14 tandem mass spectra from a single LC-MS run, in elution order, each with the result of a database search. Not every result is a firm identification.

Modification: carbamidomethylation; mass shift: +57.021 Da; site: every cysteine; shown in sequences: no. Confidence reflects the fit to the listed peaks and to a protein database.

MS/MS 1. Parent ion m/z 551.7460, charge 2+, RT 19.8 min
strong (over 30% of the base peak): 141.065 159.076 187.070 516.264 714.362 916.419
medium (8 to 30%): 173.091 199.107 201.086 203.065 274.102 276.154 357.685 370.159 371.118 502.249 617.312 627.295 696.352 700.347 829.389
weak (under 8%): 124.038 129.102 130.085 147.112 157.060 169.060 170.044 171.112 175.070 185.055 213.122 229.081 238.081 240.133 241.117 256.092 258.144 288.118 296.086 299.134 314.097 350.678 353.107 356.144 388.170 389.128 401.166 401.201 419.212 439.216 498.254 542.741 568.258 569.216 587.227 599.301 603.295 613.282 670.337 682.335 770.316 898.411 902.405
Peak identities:
129.102  y1-H2O
130.085  y1-NH3
147.112  y1
159.076  a2
169.060  b2-H2O
171.112  internal PT-CO
175.070  internal SD-CO
185.055  internal SD-H2O
187.070  b2
199.107  internal PT
203.065  internal SD
213.122  internal PE(me)-CO
241.117  internal PE(me)
256.092  b3-H2O
258.144  y2-H2O
274.102  b3
276.154  y2
357.685  y6++
370.159  internal PE(me)E
371.118  b4-H2O
389.128  b4
401.166  internal SDPT
401.201  y3-H2O
419.212  y3
439.216  internal PTPE(me)
498.254  y4-H2O
516.264  y4
542.741  prec-H2O++
568.258  internal PTPE(me)E
569.216  b6-H2O
587.227  b6
599.301  y5-H2O
617.312  y5
696.352  y6-H2O
714.362  y6
829.389  y7
898.411  y8-H2O
916.419  y8
Sequence: GESDPTPE(me)EK (probable, 90%)
Calculated mass: 1101.4826 Da; Cleavages seen: 8 of 9; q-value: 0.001; Source protein: DNA-directed RNA polymerase subunit beta (rpoB, A5FIJ3); Order not fixed by the main ion series: G1-E2

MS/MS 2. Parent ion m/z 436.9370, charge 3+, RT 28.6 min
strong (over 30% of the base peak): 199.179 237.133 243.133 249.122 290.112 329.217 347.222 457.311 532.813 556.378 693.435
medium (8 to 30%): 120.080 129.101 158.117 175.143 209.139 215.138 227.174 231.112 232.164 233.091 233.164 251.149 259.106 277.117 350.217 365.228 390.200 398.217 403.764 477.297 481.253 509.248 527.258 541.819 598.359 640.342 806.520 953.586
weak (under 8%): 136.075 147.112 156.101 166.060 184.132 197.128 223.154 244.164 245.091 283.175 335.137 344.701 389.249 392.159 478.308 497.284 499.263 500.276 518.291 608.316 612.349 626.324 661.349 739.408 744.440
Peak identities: none
Sequence: none found

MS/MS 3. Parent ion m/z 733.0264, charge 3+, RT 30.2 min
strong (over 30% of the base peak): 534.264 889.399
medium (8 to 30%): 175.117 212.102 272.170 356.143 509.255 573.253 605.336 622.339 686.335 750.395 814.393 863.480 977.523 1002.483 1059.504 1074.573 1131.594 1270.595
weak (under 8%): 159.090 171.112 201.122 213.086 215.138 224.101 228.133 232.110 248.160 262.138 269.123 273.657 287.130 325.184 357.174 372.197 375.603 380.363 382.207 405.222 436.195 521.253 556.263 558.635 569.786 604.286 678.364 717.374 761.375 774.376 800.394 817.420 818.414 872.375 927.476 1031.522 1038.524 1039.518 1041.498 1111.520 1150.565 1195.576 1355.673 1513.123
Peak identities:
171.112  internal IG
175.117  y1
212.102  internal PN
228.133  internal NI
269.123  internal GPN
287.130  y4++
325.184  internal PNI
356.143  internal PE(me)D
372.197  y3-CH4SO
382.207  internal IGPN
405.222  b3
436.195  y3
509.255  y4-CH4SO
521.253  b9-H2O++
534.264  b4
569.786  y9++
573.253  y4
622.339  y5-CH4SO
686.335  y5
750.395  y6-CH4SO
774.376  b6
814.393  y6
863.480  y7-CH4SO
872.375  b7-NH3
889.399  b7
927.476  y7
977.523  y8-CH4SO
1002.483  b8
1041.498  b9-H2O
1059.504  b9
1074.573  y9-CH4SO
1131.594  y10-CH4SO
1270.595  b11
Sequence: RTFEPE(me)DIGPNIQLHM(ox)NR (probable, 85%)
Calculated mass: 2196.0746 Da; Cleavages seen: 12 of 17; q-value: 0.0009; Source protein: NADH dehydrogenase subunit G (nuoG, A5FKK1); Order not fixed by the main ion series: R1-F3, P5-E6, P10-N11, M16-N17

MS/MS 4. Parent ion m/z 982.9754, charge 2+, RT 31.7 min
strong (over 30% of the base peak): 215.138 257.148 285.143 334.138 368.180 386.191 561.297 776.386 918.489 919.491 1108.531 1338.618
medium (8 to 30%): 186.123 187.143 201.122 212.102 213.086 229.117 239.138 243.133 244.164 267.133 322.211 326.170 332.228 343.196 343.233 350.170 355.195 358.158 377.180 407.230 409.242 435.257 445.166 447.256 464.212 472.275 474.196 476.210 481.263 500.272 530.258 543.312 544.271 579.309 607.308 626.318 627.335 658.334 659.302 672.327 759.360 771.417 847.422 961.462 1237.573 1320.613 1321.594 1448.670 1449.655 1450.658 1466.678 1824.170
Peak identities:
186.123  internal GK
187.143  internal TI-CO
215.138  internal TI
257.148  a2
267.133  b2-H2O
285.143  b2
332.228  y3
343.196  internal TIQ
368.180  b3-H2O
386.191  b3
445.166  internal SQND
447.256  y4
481.263  b4-H2O
544.271  y5-NH3
561.297  y5
627.335  b5
672.327  y6-NH3
759.360  y7-NH3
776.386  y7
847.422  y8
961.462  y9
1108.531  y10
1237.573  y11
1320.613  y12-H2O
1321.594  y12-NH3
1338.618  y12
1448.670  y13-H2O
1449.655  y13-NH3
1466.678  y13
Sequence: (ac)-LETIQTEFNASQNDGKK (probable, 90%)
Calculated mass: 1963.9487 Da; Cleavages seen: 12 of 16; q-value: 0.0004; Source protein: Catalase-peroxidase (katG, A5FD11); Order not fixed by the main ion series: L1-E2, S11-Q12, G15-K17

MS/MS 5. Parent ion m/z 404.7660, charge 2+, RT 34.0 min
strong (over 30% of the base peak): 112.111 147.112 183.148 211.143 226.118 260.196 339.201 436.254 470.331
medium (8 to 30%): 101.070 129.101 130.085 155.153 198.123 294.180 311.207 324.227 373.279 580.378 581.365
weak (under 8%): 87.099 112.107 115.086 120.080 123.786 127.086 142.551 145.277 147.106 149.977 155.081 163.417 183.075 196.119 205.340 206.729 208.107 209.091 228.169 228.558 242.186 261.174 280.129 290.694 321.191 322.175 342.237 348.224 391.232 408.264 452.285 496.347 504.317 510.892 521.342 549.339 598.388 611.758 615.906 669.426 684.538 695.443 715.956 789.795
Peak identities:
101.070  immonium Q
112.111  a1
129.101  y1-H2O
130.085  y1-NH3
147.112  y1
183.148  a2
198.123  internal QP-CO
211.143  b2
226.118  internal QP
242.186  y2-H2O
260.196  y2
311.207  a3
321.191  b3-H2O
322.175  b3-NH3
324.227  internal PLL
339.201  b3
373.279  y3
436.254  b4
452.285  internal QPLL
470.331  y4
521.342  a5
549.339  b5
581.365  y5-NH3
598.388  y5
669.426  y6
Sequence: (+26)-LAQPLLK (probable, 85%)
Calculated mass: 807.5218 Da; Cleavages seen: 6 of 6; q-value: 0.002; Source protein: Glucose-1-phosphate thymidylyltransferase (Fjoh_0331, A5FN46); Order not fixed by the main ion series: none

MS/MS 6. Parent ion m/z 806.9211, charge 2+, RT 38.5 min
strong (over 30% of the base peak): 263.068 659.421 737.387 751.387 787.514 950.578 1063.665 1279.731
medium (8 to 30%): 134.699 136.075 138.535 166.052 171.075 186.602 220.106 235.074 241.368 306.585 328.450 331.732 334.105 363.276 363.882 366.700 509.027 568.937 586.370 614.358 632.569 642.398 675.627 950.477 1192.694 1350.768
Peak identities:
136.075  immonium Y
235.074  a2
263.068  b2
334.105  b3
642.398  y5-NH3
659.421  y5
787.514  y6
950.578  y7
1063.665  y8
1192.694  y9
1279.731  y10
1350.768  y11
Sequence: DM(ox)ASELYKPFVIR(me2) (favoured, 80%)

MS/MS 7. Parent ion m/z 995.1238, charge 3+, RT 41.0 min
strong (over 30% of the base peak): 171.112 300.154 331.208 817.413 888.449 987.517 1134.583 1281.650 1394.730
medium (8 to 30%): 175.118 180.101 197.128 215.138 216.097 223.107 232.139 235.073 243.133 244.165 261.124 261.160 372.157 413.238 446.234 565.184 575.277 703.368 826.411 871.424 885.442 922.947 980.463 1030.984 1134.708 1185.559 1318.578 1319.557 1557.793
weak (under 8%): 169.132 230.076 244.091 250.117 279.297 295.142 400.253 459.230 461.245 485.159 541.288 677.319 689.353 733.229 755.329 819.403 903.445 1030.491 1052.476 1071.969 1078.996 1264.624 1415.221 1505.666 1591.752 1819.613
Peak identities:
171.112  b2
175.118  y1
215.138  internal LE-CO
216.097  internal NT
232.139  y2
235.073  internal M(ox)S
243.133  internal LE
261.124  internal LM(ox)
261.160  internal LF
295.142  internal FF
300.154  b3
331.208  y3
413.238  b4
446.234  y4
575.277  y5
689.353  y12-NH3++
703.368  y6
817.413  y7
871.424  y8-NH3
888.449  y8
922.947  y16++
987.517  y9
1030.491  y18++
1030.984  y18++ isotope
1078.996  y19-NH3++
1134.583  y10
1264.624  y11-NH3
1281.650  y11
1318.578  b23-NH3++
1394.730  y12
1557.793  y13
Sequence: GLELM(ox)SYNTNGDN(deam)YLFFVANKEDVGR (uncertain, 55%); else GLELM(ox)SYNTN(deam)GDNYLFFVANKEDVGR (outside chance, 35%)
Source protein: Uncharacterized protein (Fjoh_0278, A5FNA1)

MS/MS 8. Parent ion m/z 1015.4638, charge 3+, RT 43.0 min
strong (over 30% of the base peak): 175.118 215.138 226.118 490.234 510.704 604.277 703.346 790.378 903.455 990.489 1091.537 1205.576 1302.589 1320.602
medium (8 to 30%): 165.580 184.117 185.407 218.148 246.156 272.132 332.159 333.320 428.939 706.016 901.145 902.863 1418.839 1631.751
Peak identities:
175.118  y1
215.138  internal TI
272.132  y2-NH3
490.234  y4
604.277  y5
703.346  y6
790.378  y7
903.455  y8
990.489  y9
1091.537  y10
1205.576  y12
1302.589  y13-H2O
1320.602  y13
Sequence: GKDDVYDLM(ox)FTIFYN(deam)GGTSLSVNSNNR (probable, 90%)
Calculated mass: 3043.3869 Da; Cleavages seen: 10 of 26; Source protein: DUF4251 domain-containing protein (Fjoh_4759, A5FAK9); Order not fixed by the main ion series: G1-Y14, S24-N26

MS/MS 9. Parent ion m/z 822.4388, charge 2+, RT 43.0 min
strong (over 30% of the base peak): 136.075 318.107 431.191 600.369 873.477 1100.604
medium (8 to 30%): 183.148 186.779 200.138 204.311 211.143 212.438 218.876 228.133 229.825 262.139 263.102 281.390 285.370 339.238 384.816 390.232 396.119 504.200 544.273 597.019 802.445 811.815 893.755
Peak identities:
136.075  immonium Y
183.148  internal PI-CO
200.138  internal IN-CO
211.143  internal PI
228.133  internal IN
262.139  y2
318.107  b3
339.238  internal PIK
390.232  y3
431.191  b4
544.273  b5
600.369  y5
802.445  y7
873.477  y8
1100.604  y10
Sequence: GD(-h2o)YLINLAAMPIKDK (probable, 85%)
Calculated mass: 1642.8753 Da; Cleavages seen: 8 of 14; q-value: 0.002; Source protein: Pyruvate kinase (Fjoh_1141, A5FKV1); Order not fixed by the main ion series: G1-Y3, N6-L7, A9-M10, P11-I12, D14-K15

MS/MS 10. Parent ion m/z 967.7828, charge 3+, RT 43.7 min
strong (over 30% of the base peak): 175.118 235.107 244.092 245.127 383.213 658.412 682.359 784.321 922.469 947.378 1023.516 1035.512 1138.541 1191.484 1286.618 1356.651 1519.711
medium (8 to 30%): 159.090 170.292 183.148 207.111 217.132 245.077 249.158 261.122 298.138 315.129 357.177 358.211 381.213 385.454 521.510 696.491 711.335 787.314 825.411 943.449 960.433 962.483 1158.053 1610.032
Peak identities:
159.090  immonium W
175.118  y1
207.111  a2
235.107  b2
244.092  internal DQ
315.129  internal ADQ
357.177  internal DQL
383.213  y3
682.359  y6
825.411  y7
922.469  y8
1023.516  y9
1138.541  y10
1356.651  y12
1519.711  y13
Sequence: YADQLINSGWAYYAFDTPE(me)ALDAHR (uncertain, 40%)

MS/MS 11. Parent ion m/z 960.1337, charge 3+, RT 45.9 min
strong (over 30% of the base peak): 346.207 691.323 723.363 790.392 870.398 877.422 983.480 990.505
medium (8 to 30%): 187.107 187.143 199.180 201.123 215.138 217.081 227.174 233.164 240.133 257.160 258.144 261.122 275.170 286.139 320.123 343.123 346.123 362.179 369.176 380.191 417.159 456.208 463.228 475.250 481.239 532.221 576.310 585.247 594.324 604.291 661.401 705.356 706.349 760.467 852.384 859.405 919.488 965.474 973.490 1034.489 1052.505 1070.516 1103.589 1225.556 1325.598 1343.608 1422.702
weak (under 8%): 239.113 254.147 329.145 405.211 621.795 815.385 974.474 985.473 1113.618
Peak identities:
187.107  internal SV
199.180  internal IL-CO
201.123  internal LS
215.138  a2
217.081  internal SE
227.174  internal IL
239.113  internal HT
257.160  y2-H2O
258.144  y2-NH3
275.170  y2
286.139  internal IDG
320.123  internal DGF
329.145  internal EAQ
346.123  internal SEE
346.207  y3
362.179  b3-H2O
380.191  b3
417.159  internal SEEA
463.228  b4-H2O
475.250  y4
481.239  b4
576.310  b5-H2O
594.324  b5
604.291  y5
691.323  y6
705.356  b6-H2O
723.363  b6
790.392  y7
852.384  b7-H2O
859.405  y8-H2O
870.398  b7
877.422  y8
919.488  b8-CH4SO
965.474  b8-H2O
983.480  b8
990.505  y9
1052.505  b9-H2O
1070.516  b9
1103.589  y10
1325.598  b12-H2O
1343.608  b12
1422.702  y13
Sequence: EIHTLEM(ox)LSN(deam)GTIDGFILSVSEEAQK (probable, 90%)
Calculated mass: 2877.3954 Da; Cleavages seen: 18 of 25; Source protein: Transcriptional regulator, LacI family (Fjoh_1615, A5FJH4); Order not fixed by the main ion series: E1-H3, N10-T12, D14-F16, Q25-K26

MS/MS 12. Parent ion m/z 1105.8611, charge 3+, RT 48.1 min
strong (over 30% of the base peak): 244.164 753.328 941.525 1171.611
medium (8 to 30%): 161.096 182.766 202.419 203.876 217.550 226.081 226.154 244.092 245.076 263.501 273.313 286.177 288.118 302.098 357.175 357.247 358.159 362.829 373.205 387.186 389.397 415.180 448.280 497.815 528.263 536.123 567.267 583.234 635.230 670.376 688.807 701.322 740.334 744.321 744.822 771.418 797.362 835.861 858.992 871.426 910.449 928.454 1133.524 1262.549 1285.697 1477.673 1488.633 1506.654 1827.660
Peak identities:
226.081  internal EN-H2O
226.154  y2-H2O
244.092  internal EN
244.164  y2
245.076  internal DE
288.118  internal ETG
302.098  internal GED
357.175  internal NEI
357.247  y3
358.159  internal EDI
415.180  internal IGED
567.267  b9++
688.807  b11++
701.322  b5
740.334  b6-H2O
744.321  b12-H2O++
744.822  b12-NH3++
753.328  b12++
771.418  y7
871.426  b7
941.525  y9
1133.524  b9
1171.611  y11
1262.549  b10
1488.633  b12-NH3
Sequence: (ac)-KYHETGIFDENEIYSYITEGIGEDILPK (outside chance, 35%)

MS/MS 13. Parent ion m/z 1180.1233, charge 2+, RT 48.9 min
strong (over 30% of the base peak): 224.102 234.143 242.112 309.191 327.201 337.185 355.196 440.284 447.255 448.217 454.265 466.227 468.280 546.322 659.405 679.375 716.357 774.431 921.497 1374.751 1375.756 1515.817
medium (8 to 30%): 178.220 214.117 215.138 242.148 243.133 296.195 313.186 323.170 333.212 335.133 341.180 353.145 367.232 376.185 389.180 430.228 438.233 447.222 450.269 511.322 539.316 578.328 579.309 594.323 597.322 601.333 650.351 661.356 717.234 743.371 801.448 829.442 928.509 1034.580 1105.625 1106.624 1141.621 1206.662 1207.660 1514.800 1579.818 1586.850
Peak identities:
215.138  a2
224.102  internal PGS-H2O
234.143  y2
242.112  internal PGS
242.148  internal LAG
243.133  b2
313.186  internal VNV
327.201  internal IVN
333.212  y3
341.180  internal PATA
355.196  internal PGSI
376.185  internal LFD
389.180  internal LAGM(ox)
430.228  y4-NH3
447.222  internal ALFD
447.255  y4
454.265  internal PATAL
466.227  b5-H2O
468.280  internal PGSIL
539.316  internal PGSILA
546.322  y5
579.309  b6-H2O
597.322  b6
601.333  internal PATALF
659.405  y6
679.375  y13-NH3++
774.431  y7
921.497  y8
1034.580  y9
1105.625  y10
1106.624  y10 isotope
1206.662  y11
1207.660  y11 isotope
1374.751  y13
1375.756  y13 isotope
Sequence: IEPGSILAGM(ox)PATALFDIVNVSK (secure, 99%)
Calculated mass: 2358.2505 Da; Cleavages seen: 13 of 22; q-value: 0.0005; Source protein: Efflux transporter, RND family, MFP subunit (Fjoh_1267, A5FKH6); Order not fixed by the main ion series: I1-E2, P3-I6, L7-M10, P11-A12, S22-K23

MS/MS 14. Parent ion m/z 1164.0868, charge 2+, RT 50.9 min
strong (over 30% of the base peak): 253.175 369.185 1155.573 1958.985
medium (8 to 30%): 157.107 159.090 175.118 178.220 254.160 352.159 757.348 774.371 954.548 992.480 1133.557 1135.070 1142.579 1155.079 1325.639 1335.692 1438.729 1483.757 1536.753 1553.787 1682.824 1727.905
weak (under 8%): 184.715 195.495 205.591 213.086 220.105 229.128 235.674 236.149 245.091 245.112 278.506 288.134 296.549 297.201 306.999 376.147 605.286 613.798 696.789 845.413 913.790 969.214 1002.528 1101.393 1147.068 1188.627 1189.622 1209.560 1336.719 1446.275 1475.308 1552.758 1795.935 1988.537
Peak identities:
157.107  y1-H2O
159.090  immonium W
175.118  y1
213.086  internal PD
229.128  y2-NH3
236.149  b2-H2O
245.112  internal TE(me)
254.160  b2
288.134  internal WT
352.159  b3-NH3
369.185  b3
376.147  internal PDY
605.286  b10-NH3++
613.798  b10++
757.348  b6-NH3
774.371  b6
845.413  b7
992.480  b8
1002.528  y8
1155.079  prec-H2O++
1155.573  prec-NH3++
1188.627  y10
1189.622  y10 isotope
1209.560  b10-NH3
1325.639  b11
1335.692  y11
1438.729  b12
1536.753  y13-NH3
1552.758  b13
1553.787  y13
1682.824  y14
1795.935  y15
1958.985  y16
Sequence: RPDYIEAFFSVINWTE(me)VAR (probable, 85%)
Calculated mass: 2326.1746 Da; Cleavages seen: 13 of 18; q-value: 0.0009; Source protein: Superoxide dismutase (Fjoh_1129, A5FKV6); Order not fixed by the main ion series: R1-P2, W14-A18

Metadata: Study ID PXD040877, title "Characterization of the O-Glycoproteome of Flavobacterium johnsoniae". The specimen is from Flavobacterium johnsoniae UW101. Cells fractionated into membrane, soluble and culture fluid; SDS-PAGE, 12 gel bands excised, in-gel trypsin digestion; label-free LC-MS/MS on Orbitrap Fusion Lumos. Sample details: strain: UW101; material: soluble fraction; extract: SDS-PAGE gel bands, trypsin digest. Digested with trypsin. Acquisition was done on Orbitrap Fusion Lumos.